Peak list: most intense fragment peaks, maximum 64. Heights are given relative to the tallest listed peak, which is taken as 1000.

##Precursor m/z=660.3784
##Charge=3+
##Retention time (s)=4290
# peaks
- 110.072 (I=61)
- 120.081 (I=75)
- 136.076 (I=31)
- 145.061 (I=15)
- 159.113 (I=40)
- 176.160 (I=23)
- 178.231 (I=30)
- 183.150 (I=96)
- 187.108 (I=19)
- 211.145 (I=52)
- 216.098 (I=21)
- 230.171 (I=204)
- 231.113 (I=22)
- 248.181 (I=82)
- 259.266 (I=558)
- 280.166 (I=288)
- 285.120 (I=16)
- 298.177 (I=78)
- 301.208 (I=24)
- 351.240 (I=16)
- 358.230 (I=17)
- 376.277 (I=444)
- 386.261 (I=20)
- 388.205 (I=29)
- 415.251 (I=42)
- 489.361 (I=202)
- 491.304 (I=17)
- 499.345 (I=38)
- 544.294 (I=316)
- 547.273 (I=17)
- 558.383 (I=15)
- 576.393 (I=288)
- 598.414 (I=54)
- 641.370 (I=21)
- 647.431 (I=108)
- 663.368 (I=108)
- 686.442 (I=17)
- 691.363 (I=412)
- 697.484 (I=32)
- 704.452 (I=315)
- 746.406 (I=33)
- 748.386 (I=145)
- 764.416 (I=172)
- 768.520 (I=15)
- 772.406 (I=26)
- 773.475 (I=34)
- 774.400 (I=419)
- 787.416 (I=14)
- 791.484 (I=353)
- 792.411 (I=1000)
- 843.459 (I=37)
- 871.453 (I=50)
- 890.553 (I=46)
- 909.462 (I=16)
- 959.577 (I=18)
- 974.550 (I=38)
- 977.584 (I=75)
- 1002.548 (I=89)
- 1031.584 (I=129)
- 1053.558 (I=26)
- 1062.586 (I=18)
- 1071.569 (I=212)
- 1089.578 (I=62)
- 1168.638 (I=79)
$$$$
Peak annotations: y1 +K[TMT6plex] = 376.277, y2 +L = 489.361, y3 +S = 576.393, y4 +A = 647.431, y5 +G = 704.452, y6 +S = 791.484, y7 +V = 890.553, y8 +S = 977.584, b1 +[TMT6plex]-A = 301.208, b2 +G = 358.230, b3 +G = 415.251, b4 +E = 544.294, b5 +F = 691.363, b6 +T = 792.411, b8 +PL = 1002.548, b9 +S = 1089.578, y3-H2O = 558.383, y5-H2O = 686.442, y6-H2O = 773.475, y8-H2O = 959.577, b6-H2O = 774.400, b7-H2O = 871.453, b9-H2O = 1071.569, a5 = 663.368, a6 = 764.416, a8 = 974.550, int. SG = 145.061, int. SV-CO = 159.113, int. PL-CO = 183.150, int. SV = 187.108, int. PL = 211.145, int. SGA = 216.098, int. PLS-H2O = 280.166, int. PLS = 298.177, imm F = 120.081, cleaved tag = 230.171
Shortlist:
  [TMT6plex]-AGGEFTPLSVSGASLK[TMT6plex]	0.99
PTMs: a TMT 6/10/11-plex tag on the N-terminus and a TMT 6/10/11-plex tag on K16 | Chemical formula: C83[13C]8H149N19[15N]2O27 | Monoisotopic mass: 1978.1141 Da | Precursor error: -0.4 ppm | Intensity explained: 78% | Cleavages seen: 14 of 15 | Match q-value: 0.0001 | Protein match: 3-phosphoshikimate 1-carboxyvinyltransferase (aroA, P20691) | Species: Bacillus subtilis | Measured neutral mass: 1978.113 Da | Order not fixed by the main ion series: P7-L8

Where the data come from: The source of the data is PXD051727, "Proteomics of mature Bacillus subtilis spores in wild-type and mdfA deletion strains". The specimen is from Bacillus subtilis PY79. The sample: strain: PY79; material: mature spores; extract: high pH reversed-phase peptide fraction; fraction: 6. Proteolysis was carried out with trypsin. Acquisition was done on Orbitrap Fusion.